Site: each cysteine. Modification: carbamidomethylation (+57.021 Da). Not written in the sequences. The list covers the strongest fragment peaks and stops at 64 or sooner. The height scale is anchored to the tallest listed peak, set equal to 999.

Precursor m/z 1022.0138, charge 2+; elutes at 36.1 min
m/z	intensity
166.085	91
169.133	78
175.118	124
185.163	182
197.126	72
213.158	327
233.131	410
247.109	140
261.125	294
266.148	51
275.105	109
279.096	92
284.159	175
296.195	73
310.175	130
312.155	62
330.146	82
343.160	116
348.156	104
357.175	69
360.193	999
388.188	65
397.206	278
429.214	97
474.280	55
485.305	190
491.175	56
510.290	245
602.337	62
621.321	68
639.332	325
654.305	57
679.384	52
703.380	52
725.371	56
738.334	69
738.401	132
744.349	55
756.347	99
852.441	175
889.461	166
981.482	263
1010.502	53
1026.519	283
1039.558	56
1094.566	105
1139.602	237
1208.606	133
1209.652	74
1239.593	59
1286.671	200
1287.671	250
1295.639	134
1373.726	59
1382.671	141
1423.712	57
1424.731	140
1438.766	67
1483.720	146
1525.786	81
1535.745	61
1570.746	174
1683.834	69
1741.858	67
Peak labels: y2 +YK at 310.18, y3 +S at 397.21, y4 +L at 510.29, y5 +E at 639.33, y6 +V at 738.40, y7 +N at 852.44, y8 +E at 981.48, y9 +I at 1094.57, y10 +N at 1208.61, y11 +S at 1295.64, y12 +S at 1382.67, y13 +T at 1483.72, y14 +S at 1570.75, y15 +L at 1683.83, b2 +IV at 213.16, b3 +M[Oxidation] at 360.19, y5-18 at 621.32, b3-64 at 296.20, a2 at 185.16, M[Oxidation]L-28 internal at 233.13, VM[Oxidation] internal at 247.11, M[Oxidation]L internal at 261.13, M[Oxidation]LS-18 internal at 330.15, ENV internal at 343.16, M[Oxidation]LS internal at 348.16, NIE internal at 357.18
Best hit: IVM[Oxidation]LSTSSNIENVELSYK (confidence 99%)
Chemical formula: C88H147N21O32S
Theoretical neutral mass: 2042.0242 Da
Error: -5.4 ppm
Share of listed intensity explained: 59%
Backbone bonds with an ion: 15 of 17
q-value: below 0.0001
Source protein: Response regulator receiver protein (Fjoh_3567, A5FDY4)
Position in protein: 91-108
Organism: Flavobacterium johnsoniae
Measured neutral mass: 2042.013 Da
Residues the ladder does not order: I1-V2, Y17-K18

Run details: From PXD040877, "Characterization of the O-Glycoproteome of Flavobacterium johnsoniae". Sample: Flavobacterium johnsoniae UW101. The sample: strain: UW101; material: soluble fraction; extract: SDS-PAGE gel bands, trypsin digest. Digestion was done with trypsin. Acquisition was done on Orbitrap Fusion Lumos.